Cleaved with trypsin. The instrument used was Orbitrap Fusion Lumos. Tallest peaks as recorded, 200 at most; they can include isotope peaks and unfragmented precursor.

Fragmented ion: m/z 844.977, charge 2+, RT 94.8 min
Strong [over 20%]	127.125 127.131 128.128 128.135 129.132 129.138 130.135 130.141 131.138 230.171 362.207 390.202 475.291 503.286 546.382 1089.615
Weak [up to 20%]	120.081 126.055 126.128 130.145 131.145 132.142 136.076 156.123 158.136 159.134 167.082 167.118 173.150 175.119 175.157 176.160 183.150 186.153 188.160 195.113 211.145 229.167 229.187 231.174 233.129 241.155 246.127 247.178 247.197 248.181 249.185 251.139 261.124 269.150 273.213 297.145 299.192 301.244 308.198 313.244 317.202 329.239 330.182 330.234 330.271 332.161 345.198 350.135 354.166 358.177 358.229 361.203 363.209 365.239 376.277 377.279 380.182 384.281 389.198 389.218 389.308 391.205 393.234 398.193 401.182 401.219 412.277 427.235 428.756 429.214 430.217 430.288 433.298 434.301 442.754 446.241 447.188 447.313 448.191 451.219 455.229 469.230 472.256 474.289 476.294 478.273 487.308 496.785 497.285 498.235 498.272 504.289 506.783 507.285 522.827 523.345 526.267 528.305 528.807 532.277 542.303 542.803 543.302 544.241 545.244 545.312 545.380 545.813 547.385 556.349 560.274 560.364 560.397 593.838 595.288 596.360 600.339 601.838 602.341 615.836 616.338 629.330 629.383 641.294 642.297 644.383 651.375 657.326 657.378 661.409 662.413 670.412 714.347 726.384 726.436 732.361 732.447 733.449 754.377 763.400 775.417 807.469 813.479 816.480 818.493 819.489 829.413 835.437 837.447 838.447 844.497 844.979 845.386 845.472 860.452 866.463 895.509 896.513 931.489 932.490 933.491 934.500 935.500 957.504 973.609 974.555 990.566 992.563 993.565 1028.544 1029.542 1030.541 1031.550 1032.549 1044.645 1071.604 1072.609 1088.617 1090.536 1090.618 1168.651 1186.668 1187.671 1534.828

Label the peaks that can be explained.
  126.13 reporter ion
  127.13 reporter ion
  127.13 reporter ion
  128.13 reporter ion
  128.14 reporter ion
  129.13 reporter ion
  129.14 reporter ion
  130.14 reporter ion
  130.14 reporter ion
  130.15 reporter ion
  131.14 reporter ion
  131.15 reporter ion
  132.14 reporter ion isotope
  136.08 immonium Y
  167.12 int PP-CO
  183.15 int IP-CO
  195.11 int PP
  211.15 int IP
  230.17 cleaved tag
  231.17 cleaved tag isotope
  233.13 int PY-CO
  261.12 int PY
  308.20 int IPP
  332.16 int PYA
  350.14 int YAD
  358.18 int PPY
  362.21 a1
  363.21 a1 isotope
  376.28 y1
  377.28 y1 isotope
  390.20 b1
  391.21 b1 isotope
  429.21 int PPYA
  430.22 int PPYA isotope
  433.30 y2
  434.30 y2 isotope
  447.19 int PYAD
  448.19 int PYAD isotope
  455.23 int PPPY
  475.29 a2
  476.29 a2 isotope
  496.79 y7 2+
  497.29 y7 2+ isotope
  503.29 b2
  504.29 b2 isotope
  526.27 int PPPYA
  544.24 int PPYAD
  545.24 int PPYAD isotope
  545.31 y8 2+
  545.81 y8 2+ isotope
  546.38 y3
  547.39 y3 isotope
  560.27 int PYADL
  593.84 y9 2+
  600.34 b3
  641.29 int PPPYAD
  642.30 int PPPYAD isotope
  644.38 y4-NH3
  657.33 int PPYADL
  661.41 y4
  662.41 y4 isotope
  732.45 y5
  733.45 y5 isotope
  844.98 precursor 2+
  895.51 y6
  896.51 y6 isotope
  957.50 b6
  974.56 y7-H2O
  992.56 y7
  993.57 y7 isotope
  1028.54 b7
  1071.60 y8-H2O
  1072.61 y8-H2O isotope
  1089.62 y8
  1090.62 y8 isotope
  1168.65 y9-H2O
  1186.67 y9
  1187.67 y9 isotope

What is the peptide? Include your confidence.
[TMT6plex]-C[Carbamidomethyl]IPPPYADLGK[TMT6plex]
Confidence: 99%

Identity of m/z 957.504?
At m/z 957.504: b6, corresponding to the first 6 residues (CIPPPY), charge 1+.

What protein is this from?
Non-selective voltage-gated ion channel VDAC2 (Vdac2, Q60930), residues 14 to 24.

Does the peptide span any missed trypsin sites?
There are none.

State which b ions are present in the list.
b1, b2, b3, b6 and b7.